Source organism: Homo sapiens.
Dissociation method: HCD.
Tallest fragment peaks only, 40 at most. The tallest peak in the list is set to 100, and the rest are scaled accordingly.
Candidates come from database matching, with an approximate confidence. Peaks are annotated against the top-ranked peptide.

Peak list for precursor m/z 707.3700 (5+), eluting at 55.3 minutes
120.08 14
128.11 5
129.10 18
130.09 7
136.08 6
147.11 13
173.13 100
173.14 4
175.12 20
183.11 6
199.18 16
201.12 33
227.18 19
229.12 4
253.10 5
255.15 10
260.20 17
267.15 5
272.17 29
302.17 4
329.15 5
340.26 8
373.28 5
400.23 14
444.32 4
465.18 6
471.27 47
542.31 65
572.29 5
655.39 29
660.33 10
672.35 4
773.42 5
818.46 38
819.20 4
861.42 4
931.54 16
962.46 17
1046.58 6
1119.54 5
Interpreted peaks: y1 +R at 175.12; y2 +P at 272.17; y3 +Q at 400.23; y4 +A at 471.27; y5 +A at 542.31; y6 +L at 655.39; y7 +Y at 818.46; y8 +I at 931.54; y2-17 at 255.15; int TV-28 at 173.13; int TV-18 at 183.11; int TV at 201.12; int DI at 229.12; int DH at 253.10; int TVT at 302.17; int PDHD at 465.18; imm Y at 136.08
Best candidate: [Acetyl]-PLTC[Carbamidomethyl]LAHTRTVTTLAVC[Carbamidomethyl]ISPDHDIYLAAQPR - good, 90%
Calculated mass: 3531.7966 Da | Protein match: Kelch repeat and BTB domain-containing protein 6 (KBTBD6, Q86V97) | Protein positions: 372-402 | Stretches of unproven order: P1-D23